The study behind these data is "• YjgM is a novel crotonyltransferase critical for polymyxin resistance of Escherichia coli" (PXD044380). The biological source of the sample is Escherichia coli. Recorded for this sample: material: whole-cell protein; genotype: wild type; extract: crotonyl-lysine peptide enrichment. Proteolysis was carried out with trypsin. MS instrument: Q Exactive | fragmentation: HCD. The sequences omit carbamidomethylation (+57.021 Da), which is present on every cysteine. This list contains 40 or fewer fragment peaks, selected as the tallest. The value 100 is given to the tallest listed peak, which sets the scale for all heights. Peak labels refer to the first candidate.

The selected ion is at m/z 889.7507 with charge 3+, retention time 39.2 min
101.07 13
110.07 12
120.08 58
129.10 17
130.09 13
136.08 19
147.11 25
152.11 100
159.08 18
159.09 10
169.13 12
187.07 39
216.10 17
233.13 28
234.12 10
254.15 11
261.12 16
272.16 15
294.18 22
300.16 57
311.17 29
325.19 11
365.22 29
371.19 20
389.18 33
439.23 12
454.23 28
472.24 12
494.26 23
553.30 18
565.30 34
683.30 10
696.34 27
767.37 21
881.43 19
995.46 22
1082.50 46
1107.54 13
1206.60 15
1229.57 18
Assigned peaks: [(101.07, "immonium Q"), (120.08, "immonium F"), (129.10, "y1-H2O"), (130.09, "y1-NH3"), (147.11, "y1"), (159.08, "a2"), (187.07, "b2"), (272.16, "a3"), (294.18, "y2"), (300.16, "b3"), (311.17, "int. NK[+68.0262]"), (325.19, "int. K[+68.0262]Q"), (365.22, "y3"), (371.19, "b4"), (439.23, "int. NK[+68.0262]Q"), (454.23, "b5-H2O"), (472.24, "b5"), (494.26, "y4"), (553.30, "b6-H2O"), (565.30, "y5"), (696.34, "y6"), (767.37, "y7"), (995.46, "y9"), (1082.50, "y10"), (1229.57, "y11")]
Proposed sequence: DAIATVNK[+68.0262]QEDANFSNNAMAEAFK
Estimated confidence: confident
Modifications: crotonylation on K8 | Chemical formula: C114H175N31O41S | Precursor mass error: +0.8 ppm | Explained intensity: 66% | Bond coverage: 14 of 23 | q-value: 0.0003 | From protein: Small ribosomal subunit protein bS1 (rpsA, P0AG69) | Residues: 529-552